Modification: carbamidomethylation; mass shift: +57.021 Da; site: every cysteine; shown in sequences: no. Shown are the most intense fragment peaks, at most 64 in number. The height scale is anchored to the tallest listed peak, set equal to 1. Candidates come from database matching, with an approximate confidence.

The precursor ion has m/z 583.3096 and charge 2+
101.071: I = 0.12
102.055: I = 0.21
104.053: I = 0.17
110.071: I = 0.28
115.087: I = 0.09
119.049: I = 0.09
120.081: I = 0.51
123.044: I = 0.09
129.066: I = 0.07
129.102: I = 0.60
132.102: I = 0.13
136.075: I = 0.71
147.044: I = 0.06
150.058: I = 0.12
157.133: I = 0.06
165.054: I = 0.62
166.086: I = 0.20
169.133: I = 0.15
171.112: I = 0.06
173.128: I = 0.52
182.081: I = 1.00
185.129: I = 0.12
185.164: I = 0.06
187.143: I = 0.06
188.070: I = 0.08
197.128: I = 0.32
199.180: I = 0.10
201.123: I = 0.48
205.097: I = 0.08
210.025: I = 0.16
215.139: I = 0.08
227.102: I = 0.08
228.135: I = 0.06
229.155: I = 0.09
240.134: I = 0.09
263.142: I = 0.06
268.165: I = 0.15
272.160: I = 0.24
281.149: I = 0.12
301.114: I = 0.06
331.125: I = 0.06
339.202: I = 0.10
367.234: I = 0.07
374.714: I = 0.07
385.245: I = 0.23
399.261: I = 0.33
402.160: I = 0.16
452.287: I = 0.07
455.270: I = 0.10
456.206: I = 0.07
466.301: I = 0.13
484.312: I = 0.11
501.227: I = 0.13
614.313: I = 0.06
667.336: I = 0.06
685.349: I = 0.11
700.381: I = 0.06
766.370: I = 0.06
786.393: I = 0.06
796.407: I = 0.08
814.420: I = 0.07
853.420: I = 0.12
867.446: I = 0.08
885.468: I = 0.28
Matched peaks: 182.081 y1 +Y, 281.149 y2 +V, 201.123 b2 +TV, 272.160 b3 +A, 385.245 b4 +L, 484.312 b5 +V, 700.381 b7 +TD, 885.468 b9 +NA, 367.234 b4-H2O, 466.301 b5-H2O, 173.128 a2, 301.114 int. DNA, 331.125 int. TDN, 402.160 int. TDNA, 136.075 Imm-Y
ID: TVALVTDNAVY [0.99]
Modified residues: none | Chemical formula: C52H84N12O18 | Calculated monoisotopic mass: 1164.6027 Da | Cleavages seen: 7 of 10 | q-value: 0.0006 | Peptide ends: one end was not made by the enzyme

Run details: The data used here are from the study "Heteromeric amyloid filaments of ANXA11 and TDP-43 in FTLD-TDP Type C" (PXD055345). Source organism: Homo sapiens. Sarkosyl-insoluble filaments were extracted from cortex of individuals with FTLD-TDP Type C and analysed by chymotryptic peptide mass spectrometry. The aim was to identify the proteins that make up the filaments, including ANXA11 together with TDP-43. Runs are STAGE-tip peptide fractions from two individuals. Experimental condition: material: prefrontal cortex, sarkosyl-insoluble filament extract; clinical group: FTLD-TDP type C; extract: sarkosyl-insoluble, chymotrypsin digest; fraction: 2. Cleavage enzyme: chymotrypsin. Recorded with HCD fragmentation (instrument: Q Exactive Plus).